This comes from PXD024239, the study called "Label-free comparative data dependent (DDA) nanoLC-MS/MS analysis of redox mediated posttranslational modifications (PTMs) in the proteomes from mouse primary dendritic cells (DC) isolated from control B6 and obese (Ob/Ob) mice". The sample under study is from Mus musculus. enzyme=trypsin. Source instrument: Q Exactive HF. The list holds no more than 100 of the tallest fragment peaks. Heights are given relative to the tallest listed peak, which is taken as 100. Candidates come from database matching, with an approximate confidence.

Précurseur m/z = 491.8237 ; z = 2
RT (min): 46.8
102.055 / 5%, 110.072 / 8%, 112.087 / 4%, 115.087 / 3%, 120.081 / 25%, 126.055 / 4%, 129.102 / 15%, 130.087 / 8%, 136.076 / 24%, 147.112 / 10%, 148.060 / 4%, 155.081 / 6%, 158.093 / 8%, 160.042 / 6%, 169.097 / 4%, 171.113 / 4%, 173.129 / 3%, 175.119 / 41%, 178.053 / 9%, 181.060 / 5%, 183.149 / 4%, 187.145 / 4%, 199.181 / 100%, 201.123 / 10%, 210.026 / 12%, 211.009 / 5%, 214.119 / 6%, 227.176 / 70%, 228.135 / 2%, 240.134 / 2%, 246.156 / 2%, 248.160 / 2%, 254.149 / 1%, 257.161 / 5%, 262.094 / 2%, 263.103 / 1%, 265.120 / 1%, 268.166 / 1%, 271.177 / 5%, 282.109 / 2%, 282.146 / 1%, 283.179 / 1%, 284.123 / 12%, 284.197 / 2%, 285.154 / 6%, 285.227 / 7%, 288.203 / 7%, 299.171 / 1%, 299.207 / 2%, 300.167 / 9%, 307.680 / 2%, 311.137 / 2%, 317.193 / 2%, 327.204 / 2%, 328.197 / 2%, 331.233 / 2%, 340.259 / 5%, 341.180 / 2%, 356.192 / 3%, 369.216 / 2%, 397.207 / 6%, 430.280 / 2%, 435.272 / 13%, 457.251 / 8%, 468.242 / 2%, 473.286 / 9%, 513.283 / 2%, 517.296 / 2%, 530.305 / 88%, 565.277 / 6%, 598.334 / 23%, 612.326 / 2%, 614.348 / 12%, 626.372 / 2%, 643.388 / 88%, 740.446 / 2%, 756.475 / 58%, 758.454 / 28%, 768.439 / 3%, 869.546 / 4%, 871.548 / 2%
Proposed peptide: LLIIGGVAAR [99%]
Modifications: none; Precursor mass error: -0.7 ppm; Matched intensity: 59%; From protein: ATP-dependent RNA helicase DDX1 (Ddx1, Q91VR5); Protein positions: 321-330; Species: Mus musculus; Observed mass: 981.633 Da; Stretches of unproven order: G6-V7
Explained peaks: {"R-NH3 immonium": 112.09, "y(1)-NH3": 158.09, "internal IG": 171.11, "y(1)": 175.12, "a(2)": 199.18, "internal GGV": 214.12, "b(2)": 227.18, "internal IGG": 228.14, "y(2)": 246.16, "internal IIG": 284.20, "internal GGVA": 285.15, "internal GVAA": 299.17, "y(3)-NH3": 300.17, "y(3)": 317.19, "internal IGGV": 327.20, "b(3)": 340.26, "y(5)": 473.29, "y(6)-NH3": 513.28, "y(6)": 530.31, "y(7)": 643.39, "y(8)": 756.48}